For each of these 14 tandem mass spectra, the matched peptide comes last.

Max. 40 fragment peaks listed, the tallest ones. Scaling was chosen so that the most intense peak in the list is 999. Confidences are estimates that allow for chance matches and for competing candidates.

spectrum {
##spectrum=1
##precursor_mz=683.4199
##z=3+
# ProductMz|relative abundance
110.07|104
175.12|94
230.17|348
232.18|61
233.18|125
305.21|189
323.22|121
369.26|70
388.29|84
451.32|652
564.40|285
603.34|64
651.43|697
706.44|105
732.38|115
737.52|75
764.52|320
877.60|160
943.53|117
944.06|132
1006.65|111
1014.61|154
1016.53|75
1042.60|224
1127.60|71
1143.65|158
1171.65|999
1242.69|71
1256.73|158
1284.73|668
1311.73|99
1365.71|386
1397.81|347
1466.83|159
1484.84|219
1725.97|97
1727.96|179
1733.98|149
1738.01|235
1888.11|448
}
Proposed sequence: [+304.2071]-K[+304.2071]C[+45.9877]GVEIISLK[+304.2071], 90%
Protein match: Long-chain-fatty-acid--CoA ligase 1 (Acsl1, P41216)
Protein's organism: Mus musculus
Observed mass: 2047.238 Da
Explained peaks:
| m/z | ion |
|---|---|
| 305.21 | tag ion |
| 369.26 | b1(2+) |
| 451.32 | y1 |
| 564.40 | y2 |
| 651.43 | y3 |
| 737.52 | b1 |
| 764.52 | y4 |
| 877.60 | y5 |
| 943.53 | b3 |
| 1006.65 | y6 |
| 1014.61 | a4 |
| 1042.60 | b4 |
| 1143.65 | a5 |
| 1171.65 | b5 |
| 1256.73 | a6 |
| 1284.73 | b6 |
| 1311.73 | y9 |
| 1397.81 | b7 |
| 1466.83 | b8-18 |
| 1484.84 | b8 |

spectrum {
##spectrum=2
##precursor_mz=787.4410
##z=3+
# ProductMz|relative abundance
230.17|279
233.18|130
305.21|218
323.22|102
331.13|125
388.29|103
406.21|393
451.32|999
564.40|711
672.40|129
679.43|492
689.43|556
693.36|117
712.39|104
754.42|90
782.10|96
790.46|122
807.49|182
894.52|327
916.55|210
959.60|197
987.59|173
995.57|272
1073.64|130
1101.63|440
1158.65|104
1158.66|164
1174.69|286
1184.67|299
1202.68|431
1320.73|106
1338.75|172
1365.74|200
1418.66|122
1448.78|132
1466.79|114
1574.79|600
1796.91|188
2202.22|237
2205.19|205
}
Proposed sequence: [TMTpro]-RLDINANTYTSQDLK[TMTpro], 99%
Modifications: a TMTpro tag on the N-terminus and a TMTpro tag on K15
Formula: C90[13C]14H172N24[15N]4O33
Calculated mass: 2359.2993 Da
Explained intensity: 69%
Bonds covered: 11 of 14
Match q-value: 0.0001
Protein match: Nucleotide exchange factor SIL1 (Sil1, Q9EPK6)
Protein's organism: Mus musculus
Observed mass: 2359.301 Da
Explained peaks:
| m/z | ion |
|---|---|
| 305.21 | tag ion |
| 331.13 | int(SQD) |
| 451.32 | y1 |
| 564.40 | y2 |
| 672.40 | b3-17 |
| 679.43 | y3 |
| 689.43 | b3 |
| 790.46 | y4-17 |
| 807.49 | y4 |
| 894.52 | y5 |
| 916.55 | b5 |
| 959.60 | a6 |
| 987.59 | b6 |
| 995.57 | y6 |
| 1073.64 | a7 |
| 1101.63 | b7 |
| 1174.69 | a8 |
| 1184.67 | b8-18 |
| 1202.68 | b8 |
| 1365.74 | b9 |
| 1448.78 | b10-18 |
| 1466.79 | b10 |
| 1796.91 | b13 |

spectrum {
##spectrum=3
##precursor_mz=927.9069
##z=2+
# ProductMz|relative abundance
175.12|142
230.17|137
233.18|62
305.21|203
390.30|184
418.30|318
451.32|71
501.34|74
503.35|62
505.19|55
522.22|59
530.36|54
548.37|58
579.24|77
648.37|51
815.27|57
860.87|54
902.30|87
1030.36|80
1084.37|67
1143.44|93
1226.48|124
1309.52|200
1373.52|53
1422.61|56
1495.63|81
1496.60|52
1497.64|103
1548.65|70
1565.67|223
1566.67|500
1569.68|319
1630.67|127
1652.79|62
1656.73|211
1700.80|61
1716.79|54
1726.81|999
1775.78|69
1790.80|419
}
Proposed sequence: [+304.2071]-LM[+15.9949]M[+15.9949]LQSC[+45.9877]SGPTC[+45.9877]R, 90%
Protein match: N-acetylglucosamine-6-sulfatase (Gns, Q8BFR4)
Protein's organism: Mus musculus
Observed mass: 1853.799 Da
Explained peaks:
| m/z | ion |
|---|---|
| 175.12 | y1 |
| 305.21 | tag ion |
| 390.30 | a1 |
| 418.30 | b1 |
| 501.34 | b2-64 |
| 505.19 | y4-17 |
| 522.22 | y4 |
| 579.24 | y5 |
| 648.37 | b3-64 |
| 815.27 | y7 |
| 902.30 | y8 |
| 1030.36 | y9 |
| 1143.44 | y10 |
| 1226.48 | y11-64 |
| 1373.52 | y12-64 |

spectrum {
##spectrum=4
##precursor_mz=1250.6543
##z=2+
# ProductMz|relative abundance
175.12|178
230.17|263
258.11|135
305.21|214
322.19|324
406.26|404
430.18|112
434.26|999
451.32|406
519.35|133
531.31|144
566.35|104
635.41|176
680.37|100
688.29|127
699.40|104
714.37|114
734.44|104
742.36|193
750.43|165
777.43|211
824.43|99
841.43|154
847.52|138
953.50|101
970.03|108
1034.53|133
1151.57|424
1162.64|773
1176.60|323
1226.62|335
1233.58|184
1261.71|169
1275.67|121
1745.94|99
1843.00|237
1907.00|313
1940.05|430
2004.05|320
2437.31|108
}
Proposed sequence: [TMTpro]-EPPPGM[Oxidation]FVVPDTVDM[Oxidation]TK[TMTpro], 90%
Modifications: a TMTpro tag on the N-terminus, oxidation on M6, oxidation on M15 and a TMTpro tag on K17
Formula: C99[13C]14H180N20[15N]4O34S2
Calculated mass: 2499.2886 Da
Explained intensity: 32%
Bonds covered: 5 of 16
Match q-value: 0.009
Protein match: Ubiquitin-conjugating enzyme E2 Z (Ube2z, Q3UE37)
Protein's organism: Mus musculus
Observed mass: 2499.294 Da
Explained peaks:
| m/z | ion |
|---|---|
| 305.21 | tag ion |
| 406.26 | a1 |
| 434.26 | b1 |
| 451.32 | y1 |
| 531.31 | b2 |
| 635.41 | y3-64 |
| 699.40 | y3 |
| 750.43 | y4-64 |
| 1226.62 | y8 |

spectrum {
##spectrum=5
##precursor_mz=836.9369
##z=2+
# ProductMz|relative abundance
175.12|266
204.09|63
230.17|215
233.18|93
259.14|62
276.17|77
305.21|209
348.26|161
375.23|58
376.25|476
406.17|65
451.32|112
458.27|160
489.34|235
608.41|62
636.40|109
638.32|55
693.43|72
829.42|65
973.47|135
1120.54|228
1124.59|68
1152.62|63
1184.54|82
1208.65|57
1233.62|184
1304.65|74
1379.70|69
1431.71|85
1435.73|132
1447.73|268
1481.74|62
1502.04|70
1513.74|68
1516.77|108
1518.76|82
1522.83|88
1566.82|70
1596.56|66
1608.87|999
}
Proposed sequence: [TMTpro]-AIFGSQNEM[Oxidation]VTR, 99%
Modifications: a TMTpro tag on the N-terminus and oxidation on M9
Formula: C65[13C]7H118N18[15N]2O23S
Calculated mass: 1671.8575 Da
Explained intensity: 48%
Bonds covered: 7 of 11
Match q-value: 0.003
Protein match: Calcium-independent phospholipase A2-gamma (Pnpla8, Q8K1N1)
Protein's organism: Mus musculus
Observed mass: 1671.859 Da
Explained peaks:
| m/z | ion |
|---|---|
| 175.12 | y1 |
| 259.14 | y2-17 |
| 276.17 | y2 |
| 305.21 | tag ion |
| 348.26 | a1 |
| 375.23 | y3 |
| 376.25 | b1 |
| 458.27 | y4-64 |
| 489.34 | b2 |
| 608.41 | a3 |
| 636.40 | b3 |
| 693.43 | b4 |
| 829.42 | y7-64 |
| 973.47 | y9-64 |
| 1120.54 | y10-64 |
| 1184.54 | y10 |
| 1233.62 | y11-64 |
| 1379.70 | b10-18 |

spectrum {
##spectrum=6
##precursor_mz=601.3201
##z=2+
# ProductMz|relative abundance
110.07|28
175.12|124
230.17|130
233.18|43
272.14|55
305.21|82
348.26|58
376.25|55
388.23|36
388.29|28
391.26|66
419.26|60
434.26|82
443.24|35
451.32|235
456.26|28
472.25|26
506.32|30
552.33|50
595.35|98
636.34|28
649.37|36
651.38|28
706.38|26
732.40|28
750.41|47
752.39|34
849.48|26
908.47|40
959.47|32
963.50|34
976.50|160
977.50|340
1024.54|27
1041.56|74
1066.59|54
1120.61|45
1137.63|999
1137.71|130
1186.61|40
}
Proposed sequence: [TMTpro]-NM[Oxidation]FTVNR, 90%
Modifications: a TMTpro tag on the N-terminus and oxidation on M2
Formula: C45[13C]7H85N13[15N]2O15S
Calculated mass: 1200.6246 Da
Explained intensity: 15%
Bonds covered: 4 of 6
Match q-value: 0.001
Protein match: Cadherin-1 (Cdh1, P09803)
Protein's organism: Mus musculus
Observed mass: 1200.626 Da
Explained peaks:
| m/z | ion |
|---|---|
| 175.12 | y1 |
| 272.14 | y2-17 |
| 305.21 | tag ion |
| 388.23 | y3 |
| 391.26 | a1 |
| 419.26 | b1 |
| 472.25 | y4-17 |
| 636.34 | y5 |
| 750.41 | b4-64 |
| 849.48 | b5-64 |

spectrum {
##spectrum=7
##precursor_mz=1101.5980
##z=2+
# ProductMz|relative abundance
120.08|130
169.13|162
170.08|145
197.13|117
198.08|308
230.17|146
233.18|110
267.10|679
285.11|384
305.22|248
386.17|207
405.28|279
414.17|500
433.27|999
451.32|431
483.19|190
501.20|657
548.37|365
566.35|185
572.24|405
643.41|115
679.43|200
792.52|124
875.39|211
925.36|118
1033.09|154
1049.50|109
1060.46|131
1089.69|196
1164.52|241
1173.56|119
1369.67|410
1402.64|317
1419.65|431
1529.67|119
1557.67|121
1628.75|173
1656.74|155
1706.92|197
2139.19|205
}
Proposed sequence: [+304.2071]-QPLSSM[+15.9949]C[+45.9877]PSIILDK[+304.2071], 90%
Protein match: Glutathione hydrolase 1 proenzyme (Ggt1, Q60928)
Protein's organism: Mus musculus
Observed mass: 2201.181 Da
Explained peaks:
| m/z | ion |
|---|---|
| 305.22 | tag ion |
| 405.28 | a1 |
| 433.27 | b1 |
| 451.32 | y1 |
| 566.35 | y2 |
| 643.41 | b3 |
| 679.43 | y3 |
| 792.52 | y4 |
| 1049.50 | b7-64 |
| 1089.69 | y7 |

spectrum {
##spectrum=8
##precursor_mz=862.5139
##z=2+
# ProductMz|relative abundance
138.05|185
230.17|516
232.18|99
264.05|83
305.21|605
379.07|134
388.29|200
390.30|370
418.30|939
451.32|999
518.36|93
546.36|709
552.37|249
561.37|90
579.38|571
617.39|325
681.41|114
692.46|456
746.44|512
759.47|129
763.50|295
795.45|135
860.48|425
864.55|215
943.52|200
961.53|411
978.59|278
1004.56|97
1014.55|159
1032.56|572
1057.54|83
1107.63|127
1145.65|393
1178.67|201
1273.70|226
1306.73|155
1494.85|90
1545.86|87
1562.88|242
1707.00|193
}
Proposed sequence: [TMTpro]-LQAENTALQK[TMTpro], 99%
Modifications: a TMTpro tag on the N-terminus and a TMTpro tag on K10
Formula: C63[13C]14H132N16[15N]4O23
Calculated mass: 1723.0125 Da
Explained intensity: 79%
Bonds covered: 9 of 9
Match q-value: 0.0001
Protein match: GRIP1-associated protein 1 (Gripap1, Q8VD04)
Protein's organism: Mus musculus
Observed mass: 1723.013 Da
Explained peaks:
| m/z | ion |
|---|---|
| 305.21 | tag ion |
| 390.30 | a1 |
| 418.30 | b1 |
| 451.32 | y1 |
| 518.36 | a2 |
| 546.36 | b2 |
| 561.37 | y2-18 |
| 579.38 | y2 |
| 617.39 | b3 |
| 692.46 | y3 |
| 746.44 | b4 |
| 763.50 | y4 |
| 860.48 | b5 |
| 864.55 | y5 |
| 943.52 | b6-18 |
| 961.53 | b6 |
| 978.59 | y6 |
| 1004.56 | a7 |
| 1014.55 | b7-18 |
| 1032.56 | b7 |
| 1107.63 | y7 |
| 1145.65 | b8 |
| 1178.67 | y8 |
| 1273.70 | b9 |
| 1306.73 | y9 |

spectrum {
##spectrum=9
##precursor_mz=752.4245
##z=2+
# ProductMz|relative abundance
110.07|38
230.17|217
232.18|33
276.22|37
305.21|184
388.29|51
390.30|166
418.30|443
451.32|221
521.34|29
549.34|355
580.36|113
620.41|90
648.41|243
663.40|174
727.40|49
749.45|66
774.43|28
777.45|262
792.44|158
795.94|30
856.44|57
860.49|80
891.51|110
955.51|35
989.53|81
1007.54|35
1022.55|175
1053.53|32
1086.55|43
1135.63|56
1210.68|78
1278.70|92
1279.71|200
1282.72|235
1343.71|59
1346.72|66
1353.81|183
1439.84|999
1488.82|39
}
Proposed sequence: [TMTpro]-LMVEM[Oxidation]EK[TMTpro], 99%
Modifications: a TMTpro tag on the N-terminus, oxidation on M5 and a TMTpro tag on K7
Formula: C53[13C]14H116N10[15N]4O19S2
Calculated mass: 1502.8334 Da
Explained intensity: 56%
Bonds covered: 6 of 6
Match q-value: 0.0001
Protein match: Creatine kinase M-type (Ckm, P07310)
Protein's organism: Mus musculus
Observed mass: 1502.834 Da
Explained peaks:
| m/z | ion |
|---|---|
| 305.21 | tag ion |
| 390.30 | a1 |
| 418.30 | b1 |
| 451.32 | y1 |
| 521.34 | a2 |
| 549.34 | b2 |
| 580.36 | y2 |
| 620.41 | a3 |
| 648.41 | b3 |
| 663.40 | y3-64 |
| 727.40 | y3 |
| 749.45 | a4 |
| 777.45 | b4 |
| 792.44 | y4-64 |
| 856.44 | y4 |
| 860.49 | b5-64 |
| 891.51 | y5-64 |
| 955.51 | y5 |
| 989.53 | b6-64 |
| 1022.55 | y6-64 |
| 1053.53 | b6 |
| 1086.55 | y6 |

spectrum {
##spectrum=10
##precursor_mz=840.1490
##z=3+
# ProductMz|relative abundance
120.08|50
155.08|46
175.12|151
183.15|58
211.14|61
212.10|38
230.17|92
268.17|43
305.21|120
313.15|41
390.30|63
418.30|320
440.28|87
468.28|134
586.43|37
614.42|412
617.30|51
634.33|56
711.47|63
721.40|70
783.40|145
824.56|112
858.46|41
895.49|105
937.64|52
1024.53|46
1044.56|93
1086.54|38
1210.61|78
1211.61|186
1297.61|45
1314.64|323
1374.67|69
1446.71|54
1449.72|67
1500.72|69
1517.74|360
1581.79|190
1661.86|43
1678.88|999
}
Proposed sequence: [TMTpro]-IPVPILPGLPMNNHGNYIVR, 99%
Modifications: a TMTpro tag on the N-terminus
Formula: C110[13C]7H189N29[15N]2O28S
Calculated mass: 2517.4215 Da
Explained intensity: 41%
Bonds covered: 10 of 19
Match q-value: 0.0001
Protein match: Electron transfer flavoprotein-ubiquinone oxidoreductase, mitochondrial (Etfdh, Q921G7)
Protein's organism: Mus musculus
Observed mass: 2517.425 Da
Explained peaks:
| m/z | ion |
|---|---|
| 175.12 | y1 |
| 268.17 | int(LPG) |
| 305.21 | tag ion |
| 390.30 | a1 |
| 418.30 | b1 |
| 586.43 | a3 |
| 614.42 | b3 |
| 711.47 | b4 |
| 721.40 | y6 |
| 824.56 | b5 |
| 858.46 | y7 |
| 937.64 | b6 |
| 1086.54 | y9 |
| 1297.61 | y11-17 |
| 1314.64 | y11 |
| 1581.79 | y14 |

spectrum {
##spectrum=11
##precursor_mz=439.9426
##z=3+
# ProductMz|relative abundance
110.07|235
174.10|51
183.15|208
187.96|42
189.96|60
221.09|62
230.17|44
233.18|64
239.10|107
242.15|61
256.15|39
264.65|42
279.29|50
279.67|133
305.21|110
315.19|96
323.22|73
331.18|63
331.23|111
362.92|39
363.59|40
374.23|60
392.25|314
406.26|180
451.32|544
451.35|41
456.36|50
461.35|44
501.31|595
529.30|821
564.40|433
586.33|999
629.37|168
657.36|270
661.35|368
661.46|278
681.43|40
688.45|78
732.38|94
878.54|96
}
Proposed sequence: [TMTpro]-SHGAPLK[TMTpro], 98%
Modifications: a TMTpro tag on the N-terminus and a TMTpro tag on K7
Formula: C47[13C]14H102N12[15N]4O15
Calculated mass: 1316.8062 Da
Explained intensity: 68%
Bonds covered: 6 of 6
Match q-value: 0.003
Observed mass: 1316.806 Da
Explained peaks:
| m/z | ion |
|---|---|
| 110.07 | imm. H |
| 256.15 | b2-18(2+) |
| 305.21 | tag ion |
| 331.23 | y3(2+) |
| 392.25 | b1 |
| 451.32 | y1 |
| 501.31 | a2 |
| 529.30 | b2 |
| 564.40 | y2 |
| 586.33 | b3 |
| 629.37 | a4 |
| 657.36 | b4 |
| 661.46 | y3 |

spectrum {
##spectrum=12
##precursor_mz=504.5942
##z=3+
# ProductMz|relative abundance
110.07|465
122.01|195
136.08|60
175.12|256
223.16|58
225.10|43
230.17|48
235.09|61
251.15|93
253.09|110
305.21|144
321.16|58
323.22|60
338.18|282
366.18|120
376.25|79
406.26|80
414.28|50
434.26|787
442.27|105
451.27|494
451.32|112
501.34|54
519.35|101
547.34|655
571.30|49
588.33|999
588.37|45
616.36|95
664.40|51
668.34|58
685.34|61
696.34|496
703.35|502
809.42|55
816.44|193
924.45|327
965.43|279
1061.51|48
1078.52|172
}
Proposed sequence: [+304.2071]-EIC[+45.9877]LDHLYR, 90%
Protein match: Zinc finger CCCH-type antiviral protein 1 (Zc3hav1, Q3UPF5)
Protein's organism: Mus musculus
Observed mass: 1510.761 Da
Explained peaks:
| m/z | ion |
|---|---|
| 110.07 | imm. H |
| 136.08 | imm. Y |
| 175.12 | y1 |
| 223.16 | int(HL-28) |
| 225.10 | int(DH-28) |
| 251.15 | int(HL) |
| 253.09 | int(DH) |
| 305.21 | tag ion |
| 321.16 | y2-17 |
| 338.18 | y2 |
| 366.18 | int(LDH) |
| 406.26 | a1 |
| 434.26 | b1 |
| 451.27 | y3 |
| 519.35 | a2 |
| 547.34 | b2 |
| 571.30 | y4-17 |
| 588.33 | y4 |
| 668.34 | a3 |
| 685.34 | y5-18 |
| 696.34 | b3 |
| 703.35 | y5 |
| 809.42 | b4 |
| 816.44 | y6 |
| 924.45 | b5 |
| 965.43 | y7 |
| 1061.51 | b6 |
| 1078.52 | y8 |

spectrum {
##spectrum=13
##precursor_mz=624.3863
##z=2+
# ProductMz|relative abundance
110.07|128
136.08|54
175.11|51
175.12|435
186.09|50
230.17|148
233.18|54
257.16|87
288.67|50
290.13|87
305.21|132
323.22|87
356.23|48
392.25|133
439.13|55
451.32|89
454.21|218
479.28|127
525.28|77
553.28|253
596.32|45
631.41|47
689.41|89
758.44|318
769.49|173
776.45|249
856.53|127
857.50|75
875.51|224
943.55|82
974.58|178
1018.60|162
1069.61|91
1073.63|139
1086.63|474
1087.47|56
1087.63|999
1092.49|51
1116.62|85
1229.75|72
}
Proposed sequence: [TMTpro]-SSPLSVVVR, 99%
Modifications: a TMTpro tag on the N-terminus
Formula: C49[13C]7H99N13[15N]2O16
Calculated mass: 1246.7570 Da
Explained intensity: 39%
Bonds covered: 7 of 8
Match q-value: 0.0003
Protein match: Sialoadhesin (Siglec1, Q62230)
Protein's organism: Mus musculus
Observed mass: 1246.758 Da
Explained peaks:
| m/z | ion |
|---|---|
| 175.12 | y1 |
| 257.16 | y2-17 |
| 305.21 | tag ion |
| 356.23 | y3-17 |
| 392.25 | b1 |
| 479.28 | b2 |
| 689.41 | b4 |
| 758.44 | b5-18 |
| 769.49 | y7 |
| 776.45 | b5 |
| 856.53 | y8 |
| 857.50 | b6-18 |
| 875.51 | b6 |
| 974.58 | b7 |

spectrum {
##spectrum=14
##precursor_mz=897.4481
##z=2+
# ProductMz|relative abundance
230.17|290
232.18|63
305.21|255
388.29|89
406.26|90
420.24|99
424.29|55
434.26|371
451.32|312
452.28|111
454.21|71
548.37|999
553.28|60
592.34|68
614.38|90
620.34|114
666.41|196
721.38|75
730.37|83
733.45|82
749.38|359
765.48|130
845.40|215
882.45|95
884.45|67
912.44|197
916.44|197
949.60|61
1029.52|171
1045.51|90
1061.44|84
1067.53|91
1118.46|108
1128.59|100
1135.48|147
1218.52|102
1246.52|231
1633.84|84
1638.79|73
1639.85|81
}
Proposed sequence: [+304.2071]-EWEYC[+45.9877]GQPK[+304.2071], 90%
Protein match: Peptidyl-tRNA hydrolase 2, mitochondrial (Ptrh2, Q8R2Y8)
Protein's organism: Mus musculus
Observed mass: 1792.882 Da
Explained peaks:
| m/z | ion |
|---|---|
| 305.21 | tag ion |
| 406.26 | a1 |
| 434.26 | b1 |
| 451.32 | y1 |
| 548.37 | y2 |
| 592.34 | a2 |
| 620.34 | b2 |
| 721.38 | a3 |
| 733.45 | y4 |
| 749.38 | b3 |
| 882.45 | y5 |
| 884.45 | a4 |
| 912.44 | b4 |
| 1045.51 | y6 |
| 1061.44 | b5 |
| 1118.46 | b6 |
| 1218.52 | a7 |
| 1246.52 | b7 |

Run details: Organism(s): Mus musculus. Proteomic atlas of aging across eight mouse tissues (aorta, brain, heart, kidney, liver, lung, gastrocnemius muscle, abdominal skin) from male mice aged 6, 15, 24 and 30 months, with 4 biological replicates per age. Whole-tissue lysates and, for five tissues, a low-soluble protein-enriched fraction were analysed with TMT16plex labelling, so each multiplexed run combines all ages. Enzyme used for proteolysis: trypsin. Instrument: Orbitrap Fusion Lumos.